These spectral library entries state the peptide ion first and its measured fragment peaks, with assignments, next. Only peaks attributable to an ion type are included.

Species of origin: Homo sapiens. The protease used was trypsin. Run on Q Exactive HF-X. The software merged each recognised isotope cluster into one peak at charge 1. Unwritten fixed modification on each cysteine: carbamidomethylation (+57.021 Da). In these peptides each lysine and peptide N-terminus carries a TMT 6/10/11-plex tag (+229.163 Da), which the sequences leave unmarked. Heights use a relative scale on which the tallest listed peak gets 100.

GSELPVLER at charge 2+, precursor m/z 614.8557
102.055 5 imm(E)
112.087 8 imm(R-NH3)
158.093 15 y1-NH3+
175.120 100 y1+
230.171 100 cleaved tag
287.136 6 y2-NH3+
310.214 7 LPV internal
374.225 6 b2+
400.220 8 y3-NH3+
475.273 10 a3+
503.268 38 b3+
596.343 9 y5-NH3+
713.405 10 b5+
726.453 14 y6+
784.479 8 a6+
812.474 24 b6+
ID confidence: almost certain, 98%